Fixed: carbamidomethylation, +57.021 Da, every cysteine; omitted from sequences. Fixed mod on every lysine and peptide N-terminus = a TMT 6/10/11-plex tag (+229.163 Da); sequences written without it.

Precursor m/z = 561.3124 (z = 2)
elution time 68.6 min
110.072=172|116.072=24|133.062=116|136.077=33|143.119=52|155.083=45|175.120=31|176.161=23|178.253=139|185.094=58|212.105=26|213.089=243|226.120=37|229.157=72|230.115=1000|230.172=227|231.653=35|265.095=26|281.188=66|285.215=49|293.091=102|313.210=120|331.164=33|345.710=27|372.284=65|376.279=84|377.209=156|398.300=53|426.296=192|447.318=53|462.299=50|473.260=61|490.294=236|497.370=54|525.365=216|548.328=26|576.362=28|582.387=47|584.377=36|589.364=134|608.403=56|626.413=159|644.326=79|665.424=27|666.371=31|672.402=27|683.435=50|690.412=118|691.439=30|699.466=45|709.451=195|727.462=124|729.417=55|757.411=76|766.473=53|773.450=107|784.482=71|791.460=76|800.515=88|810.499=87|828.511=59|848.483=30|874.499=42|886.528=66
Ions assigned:
- y1, 133.062
- y2, 230.115
- y3, 331.164
- b1, 377.209
- b2, 490.294
- b3, 589.364
- b4, 690.412
- b5, 791.460
- y2-H2O, 212.105
- y2-NH3, 213.089
- b2-CH4SO, 426.296
- b3-CH4SO, 525.365
- b4-CH4SO, 626.413
- b4-H2O, 672.402
- b5-CH4SO, 727.462
- b5-H2O, 773.450
- b6-CH4SO, 828.511
- b6-H2O, 874.499
- a2, 462.299
- whole tag, 230.172
Possible identities:
1. M[+15.9949]IVTTTPN (very strong)
PTMs: oxidation on M1 | Elemental formula: C45[13C]4H85N10[15N]O16S | Explained intensity: 56% | Backbone bonds with an ion: 7 of 7 | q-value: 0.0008 | Protein match: UPF0145 protein Dhaf_3855 (Dhaf_3855, B8FS83) | Residues: 1-8 | Termini: one end was not made by the enzyme | Residues the ladder does not order: none

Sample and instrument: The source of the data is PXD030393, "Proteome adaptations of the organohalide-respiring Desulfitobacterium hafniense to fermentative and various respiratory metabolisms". Sample organism: Desulfitobacterium hafniense DCB-2. Sample details: strain: DCB-2; material: cells; extract: OFF-Gel peptide fraction; fraction: 04. Enzymatic digestion was performed using trypsin. Instrument: Orbitrap Fusion Lumos (fragmentation by HCD).